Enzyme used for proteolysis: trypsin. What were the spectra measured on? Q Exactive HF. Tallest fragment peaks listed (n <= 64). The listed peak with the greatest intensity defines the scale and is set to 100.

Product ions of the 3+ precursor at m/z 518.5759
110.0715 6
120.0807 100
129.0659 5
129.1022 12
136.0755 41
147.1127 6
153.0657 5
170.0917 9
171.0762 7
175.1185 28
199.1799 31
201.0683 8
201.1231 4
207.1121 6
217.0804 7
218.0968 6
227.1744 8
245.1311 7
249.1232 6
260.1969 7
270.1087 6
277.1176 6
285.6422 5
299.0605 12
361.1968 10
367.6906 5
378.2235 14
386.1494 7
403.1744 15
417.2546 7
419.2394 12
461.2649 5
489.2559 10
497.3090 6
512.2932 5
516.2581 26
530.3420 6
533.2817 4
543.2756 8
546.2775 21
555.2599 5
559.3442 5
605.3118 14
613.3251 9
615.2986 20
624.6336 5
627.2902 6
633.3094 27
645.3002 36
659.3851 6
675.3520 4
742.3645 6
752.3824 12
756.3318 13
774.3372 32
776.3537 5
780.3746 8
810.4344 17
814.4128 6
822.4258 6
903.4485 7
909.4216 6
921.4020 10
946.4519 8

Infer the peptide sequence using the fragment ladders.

Precursor m/z = 518.5759, charge = 3+, neutral mass = 1552.706 Da.

y ladder as read from the C-terminus, with water plus a proton (19.018) as the base:
y1 175.1185: +156.1007 = R
y2 403.1744: +228.0559 = C(+125.05)
y3 516.2581: +113.0837 = L/I
y4 645.3002: +129.0421 = E
y5 774.3372: +129.0370 = E
y6 921.4020: +147.0648 = F
How far from the last y ion to MH+? 632.31 = a stretch that the mass alone does not identify

b ladder from the N-terminus, baseline proton = 1.007:
b 361.1968: +360.1895 = a stretch that the mass alone does not identify
b 489.2559: +128.0591 = Q
b 546.2775: +57.0216 = G
b 633.3094: +87.0319 = S
b 780.3746: +147.0652 = F
b 909.4216: +129.0470 = E

These singly charged ions give only part of the sequence: [gap 360.1895]QGSFEELC(+125.05)R. Leu and Ile weigh the same, so both are written L.

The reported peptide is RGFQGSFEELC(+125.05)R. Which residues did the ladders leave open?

360.1895 = RGF (calculated 360.191)
Calculated mass 1552.709 Da; observed 1552.706 Da.

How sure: 0.99
Marked peaks: 120.0807 = imm. F; 175.1185 = y1+; 245.1311 = b4++; 249.1232 = FE-CO internal; 277.1176 = FE internal; 361.1968 = b3+; 386.1494 = y2-NH3+; 403.1744 = y2+; 489.2559 = b4+; 516.2581 = y3+; 546.2775 = b5+; 605.3118 = a6+; 615.2986 = b6-H2O+; 627.2902 = y4-H2O+; 633.3094 = b6+; 645.3002 = y4+; 752.3824 = a7+; 756.3318 = y5-H2O+; 774.3372 = y5+; 780.3746 = b7+; 909.4216 = b8+; 921.4020 = y6+